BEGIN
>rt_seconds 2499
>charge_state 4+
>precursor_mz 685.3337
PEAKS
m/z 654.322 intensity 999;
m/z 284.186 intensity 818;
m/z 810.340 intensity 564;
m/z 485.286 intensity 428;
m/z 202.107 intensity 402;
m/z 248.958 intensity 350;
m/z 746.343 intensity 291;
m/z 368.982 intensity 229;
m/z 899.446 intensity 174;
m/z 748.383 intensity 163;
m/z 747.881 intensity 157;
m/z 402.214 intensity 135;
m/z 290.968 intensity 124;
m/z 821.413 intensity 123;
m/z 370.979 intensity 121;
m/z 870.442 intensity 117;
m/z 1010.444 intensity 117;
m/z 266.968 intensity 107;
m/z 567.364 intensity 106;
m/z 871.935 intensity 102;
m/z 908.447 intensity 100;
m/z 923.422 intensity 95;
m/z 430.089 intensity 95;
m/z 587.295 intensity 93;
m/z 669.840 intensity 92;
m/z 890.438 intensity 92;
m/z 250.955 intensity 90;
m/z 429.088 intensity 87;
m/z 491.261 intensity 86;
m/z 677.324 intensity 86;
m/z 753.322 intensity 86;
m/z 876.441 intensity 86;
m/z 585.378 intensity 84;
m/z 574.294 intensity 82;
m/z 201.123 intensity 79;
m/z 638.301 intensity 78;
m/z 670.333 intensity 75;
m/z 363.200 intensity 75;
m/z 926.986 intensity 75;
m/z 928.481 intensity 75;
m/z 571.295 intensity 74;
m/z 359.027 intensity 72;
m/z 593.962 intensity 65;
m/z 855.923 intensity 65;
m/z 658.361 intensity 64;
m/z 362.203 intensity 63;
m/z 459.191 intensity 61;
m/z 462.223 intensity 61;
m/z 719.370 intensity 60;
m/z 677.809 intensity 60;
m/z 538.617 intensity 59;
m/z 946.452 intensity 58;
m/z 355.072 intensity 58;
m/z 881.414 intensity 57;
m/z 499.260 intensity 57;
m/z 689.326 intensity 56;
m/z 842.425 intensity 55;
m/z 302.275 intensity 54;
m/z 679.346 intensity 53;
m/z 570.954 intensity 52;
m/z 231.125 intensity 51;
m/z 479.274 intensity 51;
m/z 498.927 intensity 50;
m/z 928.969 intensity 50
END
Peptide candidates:
- KHNVPYHPLHDVGFSSLGDM(+15.99)QSTR - 99%
Theoretical neutral mass: 2737.3031 Da
Precursor mass error: +1.0 ppm
Explained intensity: 32%
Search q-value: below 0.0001
Protein: Phosphoadenylyl-sulfate reductase (Thioredoxin) (Esi_0274_0029, D7FUM6)
Annotated peaks: y3 (363.200), y8²⁺ (462.223), b4 (479.274), y4 (491.261), b13³⁺ (498.927), b13³⁺ isotope (499.260), y5-CH4SO (574.294), y5 (638.301), b11²⁺ (669.840), y6-CH4SO (689.326), b12²⁺ (719.370), y7-CH4SO (746.343), b13²⁺ (747.881), b13²⁺ isotope (748.383), y6 (753.322), y7 (810.340), b14²⁺ (821.413), b15-H2O²⁺ (855.923), b7 (876.441), b16-H2O²⁺ (899.446), b16²⁺ (908.447), y8 (923.422), y9 (1010.444)

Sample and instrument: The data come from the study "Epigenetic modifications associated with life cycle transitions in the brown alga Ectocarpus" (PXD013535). Sample species: Ectocarpus siliculosus. Experimental condition: strain: Ec32; material: histones from isolated nuclei; extract: acid-extracted histones, SDS-PAGE gel band, protease digest. The peptides result from digestion with trypsin. Spectra from Q Exactive HF-X, fragmentation method HCD.